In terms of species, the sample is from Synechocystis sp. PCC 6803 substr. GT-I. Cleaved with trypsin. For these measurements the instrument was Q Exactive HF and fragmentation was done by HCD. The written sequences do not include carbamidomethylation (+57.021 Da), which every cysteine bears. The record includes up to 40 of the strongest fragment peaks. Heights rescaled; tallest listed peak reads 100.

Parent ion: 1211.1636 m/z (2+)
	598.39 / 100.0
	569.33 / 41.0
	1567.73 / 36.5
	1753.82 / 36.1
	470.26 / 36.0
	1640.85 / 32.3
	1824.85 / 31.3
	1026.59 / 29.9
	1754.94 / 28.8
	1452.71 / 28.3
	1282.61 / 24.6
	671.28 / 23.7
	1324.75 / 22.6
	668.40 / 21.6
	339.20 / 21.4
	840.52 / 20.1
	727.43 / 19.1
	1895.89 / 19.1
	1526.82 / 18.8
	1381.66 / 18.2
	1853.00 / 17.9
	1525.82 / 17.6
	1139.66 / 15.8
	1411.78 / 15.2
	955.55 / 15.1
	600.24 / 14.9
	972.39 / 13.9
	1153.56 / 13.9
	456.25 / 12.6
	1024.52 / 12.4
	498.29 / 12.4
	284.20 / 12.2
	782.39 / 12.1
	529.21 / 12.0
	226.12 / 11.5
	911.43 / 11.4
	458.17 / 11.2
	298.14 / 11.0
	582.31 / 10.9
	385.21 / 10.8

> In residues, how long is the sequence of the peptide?
23 amino acid residues.

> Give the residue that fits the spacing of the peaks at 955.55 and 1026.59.
That is a gap of 71.04, so it matches alanine (A) (residue mass 71.04).

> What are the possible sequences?
VALADVVLDNSGQIADLEPQIIK
Confidence in the match: secure

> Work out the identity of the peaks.
* 598.39 = y5
* 727.43 = y6
* 840.52 = y7
* 955.55 = y8
* 1026.59 = y9
* 1139.66 = y10
* 1324.75 = y12
* 1411.78 = y13
* 1525.82 = y14
* 1640.85 = y15
* 1853.00 = y17
* 284.20 = b3
* 470.26 = b5
* 569.33 = b6
* 668.40 = b7
* 226.12 = int PQ
* 339.20 = int PQI
* 385.21 = int ADVV
* 1526.82 = y14 isotope